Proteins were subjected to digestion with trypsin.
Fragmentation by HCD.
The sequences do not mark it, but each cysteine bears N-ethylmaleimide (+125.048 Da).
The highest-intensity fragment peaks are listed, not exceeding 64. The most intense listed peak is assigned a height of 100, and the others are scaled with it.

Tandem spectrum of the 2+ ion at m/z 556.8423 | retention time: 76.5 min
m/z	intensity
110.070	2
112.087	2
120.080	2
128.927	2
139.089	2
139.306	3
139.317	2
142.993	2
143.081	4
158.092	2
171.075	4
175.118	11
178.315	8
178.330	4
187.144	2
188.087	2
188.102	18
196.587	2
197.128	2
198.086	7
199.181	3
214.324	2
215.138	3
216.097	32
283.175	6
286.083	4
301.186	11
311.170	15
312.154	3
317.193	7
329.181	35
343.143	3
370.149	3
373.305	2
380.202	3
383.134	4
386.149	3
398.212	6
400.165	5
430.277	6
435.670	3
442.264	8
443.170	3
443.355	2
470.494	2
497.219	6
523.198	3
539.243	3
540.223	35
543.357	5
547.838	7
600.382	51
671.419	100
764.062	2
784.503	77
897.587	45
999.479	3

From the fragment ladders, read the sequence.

With m/z 556.8423 and charge 2+, the precursor has a neutral mass of 1111.670 Da.

y ions read from the C-terminal end; the starting point is water plus a proton (19.018):
y1 175.118: +156.100 = R
y3 317.193: +142.075 = possibly A + A
y4 430.277: +113.084 = L/I
y5 543.357: +113.080 = L/I
y6 600.382: +57.025 = G
y7 671.419: +71.037 = A
y8 784.503: +113.084 = L/I
y9 897.587: +113.084 = L/I
Last y ion to MH+: 215.09 = a gap consistent with N + T, or Q + S

b ladder as read from the N-terminus, with a proton (1.007) as the base:
b2 216.097: +215.090 = a gap consistent with N + T, or Q + S
b3 329.181: +113.084 = L/I
b4 442.264: +113.083 = L/I

These steps get as far as [215.090 Da]LLAGLL[142.075 Da]R, leaving the gaps open. Each L may be isoleucine.

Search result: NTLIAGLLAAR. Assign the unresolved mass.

- NT: calculated 215.091, observed 215.090
- AA: calculated 142.074, observed 142.075
The peptide's calculated mass is 1111.671 Da.

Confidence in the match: 99%
What each peak is:
112.087,imm(R-NH3)
143.081,internal-AA
158.092,y1-NH3
175.118,y1
187.144,internal-TL-CO
188.102,a2
197.128,internal-TL-H2O
198.086,b2-H2O
215.138,internal-TL
216.097,b2
301.186,a3
311.170,b3-H2O
312.154,b3-NH3
317.193,y3
329.181,b3
430.277,y4
442.264,b4
543.357,y5
547.838,precursor-H2O++
600.382,y6
671.419,y7
784.503,y8
897.587,y9